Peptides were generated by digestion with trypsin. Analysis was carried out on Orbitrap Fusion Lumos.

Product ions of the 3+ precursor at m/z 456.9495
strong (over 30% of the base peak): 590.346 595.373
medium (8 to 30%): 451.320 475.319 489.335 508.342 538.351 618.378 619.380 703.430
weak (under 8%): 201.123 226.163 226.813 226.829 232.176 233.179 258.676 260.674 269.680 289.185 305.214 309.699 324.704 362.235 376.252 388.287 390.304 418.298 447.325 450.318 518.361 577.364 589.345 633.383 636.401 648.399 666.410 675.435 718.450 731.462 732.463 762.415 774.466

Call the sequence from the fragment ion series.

In neutral form, the 3+ precursor at m/z 456.9495 has a mass of 1367.827 Da.

The y-ion series, read from the C-terminus, with a start of 19.018 (water plus a proton):
y1 451.320: +432.302 = K(+304.21)
y2 538.351: +87.031 = S
y3 595.373: +57.022 = G
y4 666.410: +71.037 = A
Final y -> MH+: 702.42 = residues not identified by this step

For the b series, read from the N-terminus and start from a proton (1.007):
b1 362.235: +361.228 = G with the terminal +304.21
b2 475.319: +113.084 = L/I
b3 590.346: +115.027 = D
b4 703.430: +113.084 = L/I
b5 774.466: +71.036 = A
Final b -> MH+ less water: 576.36 = residues not identified by this step

The matched sequence, [+304.2071]-GIDIAGSK[+304.2071], has a theoretical mass of 1367.827 Da. Caveat: nothing in these steps tells L from I.

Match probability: 95%
Annotation:
226.16,y1(2+)
260.67,y2-H2O(2+)
269.68,y2(2+)
289.19,y3-H2O(2+)
305.21,tag ion
324.70,y4-H2O(2+)
362.24,b1
447.33,a2
451.32,y1
475.32,b2
538.35,y2
577.36,y3-H2O
590.35,b3
595.37,y3
648.40,y4-H2O
666.41,y4
675.44,a4
703.43,b4
774.47,b5